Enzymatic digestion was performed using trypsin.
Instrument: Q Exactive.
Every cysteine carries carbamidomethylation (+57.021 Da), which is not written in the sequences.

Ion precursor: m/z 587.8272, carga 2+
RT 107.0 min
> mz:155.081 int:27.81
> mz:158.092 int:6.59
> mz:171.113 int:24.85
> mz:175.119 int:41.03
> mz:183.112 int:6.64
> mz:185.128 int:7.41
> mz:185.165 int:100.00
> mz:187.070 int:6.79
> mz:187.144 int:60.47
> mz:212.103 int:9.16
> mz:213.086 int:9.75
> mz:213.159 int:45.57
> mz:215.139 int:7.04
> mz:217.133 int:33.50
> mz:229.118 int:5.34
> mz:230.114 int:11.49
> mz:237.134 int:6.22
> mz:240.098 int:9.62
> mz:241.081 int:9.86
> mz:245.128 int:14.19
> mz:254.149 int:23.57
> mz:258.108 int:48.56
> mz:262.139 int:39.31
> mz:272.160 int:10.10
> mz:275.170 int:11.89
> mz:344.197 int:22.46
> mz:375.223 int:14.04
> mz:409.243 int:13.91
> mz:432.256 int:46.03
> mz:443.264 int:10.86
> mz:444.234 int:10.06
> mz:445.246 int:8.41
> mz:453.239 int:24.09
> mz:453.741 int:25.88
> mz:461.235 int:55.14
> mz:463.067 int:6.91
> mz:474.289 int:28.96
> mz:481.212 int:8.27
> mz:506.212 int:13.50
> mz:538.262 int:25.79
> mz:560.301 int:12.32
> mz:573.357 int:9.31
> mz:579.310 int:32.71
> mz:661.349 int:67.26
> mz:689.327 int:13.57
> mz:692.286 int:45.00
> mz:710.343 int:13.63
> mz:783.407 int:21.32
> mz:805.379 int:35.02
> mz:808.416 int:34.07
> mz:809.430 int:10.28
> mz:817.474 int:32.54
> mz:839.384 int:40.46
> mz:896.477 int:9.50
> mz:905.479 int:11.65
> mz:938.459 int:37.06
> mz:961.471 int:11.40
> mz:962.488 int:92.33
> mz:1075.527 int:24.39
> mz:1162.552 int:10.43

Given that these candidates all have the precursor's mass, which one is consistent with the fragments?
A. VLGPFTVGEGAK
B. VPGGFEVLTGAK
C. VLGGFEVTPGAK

Best fit: A

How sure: 99%
Ion assignments:
185.165,a2
213.159,b2
240.098,int(EGA-H2O)
258.108,int(EGA)
275.170,y3
444.234,y9-H2O 2+
445.246,int(PFTV)
453.239,y9 2+
453.741,y9 2+ iso1
461.235,y5
560.301,y6
579.310,p-NH3 2+
661.349,y7
808.416,y8
905.479,y9
962.488,y10
Another precursor seems to contribute: GITINTSHVEYDSAVR, 3+, precursor 587.96. Ions: b2 171.113, y1 175.119, b3 272.160, y4 432.256, y6 710.343, y7 839.384, y8 938.459, y10 1162.552